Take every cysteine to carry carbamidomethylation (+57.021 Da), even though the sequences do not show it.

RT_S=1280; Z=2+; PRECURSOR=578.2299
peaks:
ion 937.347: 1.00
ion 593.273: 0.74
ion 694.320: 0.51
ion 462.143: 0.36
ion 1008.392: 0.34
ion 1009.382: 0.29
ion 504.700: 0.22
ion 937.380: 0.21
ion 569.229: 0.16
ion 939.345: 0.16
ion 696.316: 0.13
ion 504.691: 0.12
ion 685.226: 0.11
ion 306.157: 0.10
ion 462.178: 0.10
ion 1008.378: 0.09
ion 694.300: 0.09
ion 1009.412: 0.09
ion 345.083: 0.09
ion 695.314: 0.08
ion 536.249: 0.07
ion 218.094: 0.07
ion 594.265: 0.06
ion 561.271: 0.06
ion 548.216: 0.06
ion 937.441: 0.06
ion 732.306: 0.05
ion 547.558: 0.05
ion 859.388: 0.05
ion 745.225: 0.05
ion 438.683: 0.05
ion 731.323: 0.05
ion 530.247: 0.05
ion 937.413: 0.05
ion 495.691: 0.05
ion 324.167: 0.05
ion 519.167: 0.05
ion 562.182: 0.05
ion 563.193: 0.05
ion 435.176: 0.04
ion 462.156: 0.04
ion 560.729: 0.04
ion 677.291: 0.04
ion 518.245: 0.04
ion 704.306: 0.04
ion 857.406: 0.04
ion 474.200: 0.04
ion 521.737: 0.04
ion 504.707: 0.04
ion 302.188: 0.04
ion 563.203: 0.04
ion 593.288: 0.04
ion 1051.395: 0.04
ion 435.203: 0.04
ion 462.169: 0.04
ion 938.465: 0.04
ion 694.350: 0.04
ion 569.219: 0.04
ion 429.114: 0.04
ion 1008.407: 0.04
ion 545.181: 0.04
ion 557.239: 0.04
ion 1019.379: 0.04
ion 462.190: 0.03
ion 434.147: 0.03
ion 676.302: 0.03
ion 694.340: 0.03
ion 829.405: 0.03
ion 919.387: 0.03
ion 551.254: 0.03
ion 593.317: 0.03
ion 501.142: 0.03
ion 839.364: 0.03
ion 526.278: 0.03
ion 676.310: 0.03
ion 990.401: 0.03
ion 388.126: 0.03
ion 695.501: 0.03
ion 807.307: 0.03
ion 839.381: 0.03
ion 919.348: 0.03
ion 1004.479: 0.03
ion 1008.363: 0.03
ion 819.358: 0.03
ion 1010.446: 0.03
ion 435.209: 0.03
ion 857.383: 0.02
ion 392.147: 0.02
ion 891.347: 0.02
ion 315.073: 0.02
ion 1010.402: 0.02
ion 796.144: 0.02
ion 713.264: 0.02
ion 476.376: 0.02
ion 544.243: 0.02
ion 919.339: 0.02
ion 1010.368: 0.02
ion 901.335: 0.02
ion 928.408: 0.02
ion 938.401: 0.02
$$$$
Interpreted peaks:
* 306.16 = y2+
* 315.07 = int AY[Phospho]
* 345.08 = int Y[Phospho]T
* 434.15 = a3+
* 435.20 = y3+
* 462.14 = b3+
* 495.69 = y8-H2O++
* 504.70 = y8++
* 518.25 = y4-H2O+
* 536.25 = y4+
* 545.18 = b4-H2O+
* 563.19 = b4+
* 569.23 = parent-H2O++
* 593.27 = y5+
* 676.31 = y6-H2O+
* 677.29 = y6-NH3+
* 694.32 = y6+
* 919.34 = y7-H2O+
* 937.35 = y7+
* 1008.39 = y8+
Rank 1: FAY[Phospho]TGTEMR (prob. 99%)
Modified residues: phosphorylation on Y3 | Calculated monoisotopic mass: 1154.4468 Da | Bond coverage: 7 of 8 | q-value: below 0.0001 | From protein: Lys-63-specific deubiquitinase BRCC36 (BRCC3, P46736) | Location: 52-60 | Protein's organism: Homo sapiens | Measured neutral mass: 1154.445 Da

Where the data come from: Organism(s): Homo sapiens. The sample: strain: HEK293T; material: cell lysate; extract: TiO2 phosphopeptide enrichment. Enzyme: trypsin.